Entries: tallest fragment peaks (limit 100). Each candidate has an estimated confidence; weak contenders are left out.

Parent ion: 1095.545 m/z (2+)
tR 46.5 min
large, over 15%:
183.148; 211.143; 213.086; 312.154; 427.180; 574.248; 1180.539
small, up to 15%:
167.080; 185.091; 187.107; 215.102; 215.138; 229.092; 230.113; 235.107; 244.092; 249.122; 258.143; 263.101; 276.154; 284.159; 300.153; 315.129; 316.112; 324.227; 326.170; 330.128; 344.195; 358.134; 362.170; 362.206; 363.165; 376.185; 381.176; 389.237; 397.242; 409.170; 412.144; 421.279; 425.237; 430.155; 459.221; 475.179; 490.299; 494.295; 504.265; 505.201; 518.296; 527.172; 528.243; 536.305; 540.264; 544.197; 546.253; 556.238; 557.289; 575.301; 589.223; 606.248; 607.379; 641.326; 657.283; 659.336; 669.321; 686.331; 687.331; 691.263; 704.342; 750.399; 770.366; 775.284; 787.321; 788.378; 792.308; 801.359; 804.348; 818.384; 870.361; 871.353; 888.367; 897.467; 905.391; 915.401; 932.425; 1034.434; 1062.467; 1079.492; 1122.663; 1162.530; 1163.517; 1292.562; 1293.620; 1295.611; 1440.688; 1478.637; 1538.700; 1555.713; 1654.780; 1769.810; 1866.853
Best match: PLLPDVDFITFNNEADLEK
Est. probability: 98%
Mods: none
Elemental formula: C100H152N22O33
Calculated monoisotopic mass: 2189.0892 Da
Matched intensity: 82%
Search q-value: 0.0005
Organism: Flavobacterium johnsoniae
Measured neutral mass: 2189.075 Da
Residues the ladder does not order: P1-L2, E18-K19
Labelled peaks:
- 183.148: a2
- 185.091: internal PD-CO
- 187.107: internal DV-CO
- 211.143: b2
- 213.086: internal PD
- 215.102: internal DV
- 215.138: internal IT
- 229.092: internal NN
- 235.107: internal DF-CO
- 244.092: internal NE
- 249.122: internal TF
- 258.143: y2-H2O
- 263.101: internal DF
- 276.154: y2
- 300.153: internal ADL
- 312.154: internal PDV
- 315.129: internal NEA
- 316.112: internal EAD
- 324.227: b3
- 326.170: internal LPD
- 330.128: internal DVD
- 344.195: internal FIT-H2O
- 358.134: internal NNE
- 362.170: internal VDF
- 362.206: internal FIT
- 363.165: internal TFN
- 376.185: internal DFI
- 389.237: y3
- 421.279: b4
- 425.237: internal LPDV
- 427.180: internal PDVD
- 430.155: internal NEAD
- 504.265: y4
- 505.201: internal FNNE
- 518.296: b5-H2O
- 536.305: b5
- 557.289: y5-H2O
- 574.248: internal PDVDF
- 575.301: y5
- 686.331: y6-H2O
- 687.331: internal PDVDFI
- 704.342: y6
- 750.399: b7
- 801.359: y7-NH3
- 818.384: y7
- 897.467: b8
- 915.401: y8-NH3
- 932.425: y8
- 1062.467: y9-NH3
- 1079.492: y9
- 1162.530: y10-H2O
- 1163.517: y10-NH3
- 1180.539: y10
- 1293.620: y11
- 1440.688: y12
- 1538.700: y13-NH3
- 1555.713: y13
- 1654.780: y14
- 1769.810: y15
- 1866.853: y16

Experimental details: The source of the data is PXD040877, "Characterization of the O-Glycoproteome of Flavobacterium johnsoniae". The sample originates from Flavobacterium johnsoniae UW101. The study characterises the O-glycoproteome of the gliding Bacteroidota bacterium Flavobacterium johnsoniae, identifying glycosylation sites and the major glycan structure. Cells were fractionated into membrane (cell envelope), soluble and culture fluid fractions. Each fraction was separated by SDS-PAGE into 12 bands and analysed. Recorded for this sample: strain: UW101; material: soluble fraction; extract: SDS-PAGE gel bands, trypsin digest. The proteins underwent trypsin digestion. Data acquired on Orbitrap Fusion Lumos.